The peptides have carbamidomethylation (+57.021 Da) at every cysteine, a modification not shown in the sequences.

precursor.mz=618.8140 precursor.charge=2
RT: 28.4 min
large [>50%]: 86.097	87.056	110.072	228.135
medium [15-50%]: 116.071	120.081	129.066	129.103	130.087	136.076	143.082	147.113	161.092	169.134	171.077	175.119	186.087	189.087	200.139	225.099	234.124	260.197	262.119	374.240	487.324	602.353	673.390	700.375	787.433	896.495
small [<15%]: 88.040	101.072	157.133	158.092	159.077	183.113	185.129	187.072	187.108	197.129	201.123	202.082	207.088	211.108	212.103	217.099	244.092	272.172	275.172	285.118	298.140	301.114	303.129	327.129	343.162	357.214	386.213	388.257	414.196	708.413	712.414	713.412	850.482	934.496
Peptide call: TSNFNADINLK (confidence 99%)
Calculated monoisotopic mass: 1235.6146 Da; Precursor error: -0.9 ppm; Explained intensity: 46%; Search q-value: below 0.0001; Protein match: Complement component C9 (C9, A0ABI8A5A3); Position in protein: 232-242; Residues whose order the peaks leave open: T1-S2
Ion assignments: 147.113 y1; 260.197 y2; 374.240 y3; 487.324 y4; 602.353 y5; 673.390 y6; 787.433 y7; 934.496 y8; 189.087 b2; 303.129 b3; 129.103 y1-H2O; 130.087 y1-NH3; 357.214 y3-NH3; 171.077 b2-H2O; 285.118 b3-H2O; 161.092 a2; 301.114 int. NAD; 343.162 int. DIN; 414.196 int. NADI; 86.097 imm L/I; 87.056 imm N; 88.040 imm D; 120.081 imm F

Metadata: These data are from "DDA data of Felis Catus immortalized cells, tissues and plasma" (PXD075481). In terms of species, the sample is from Felis catus. Sample conditions: material: brain tissue; health: healthy. Digestion was done with trypsin. How were the spectra acquired? On Q Exactive HF, using HCD.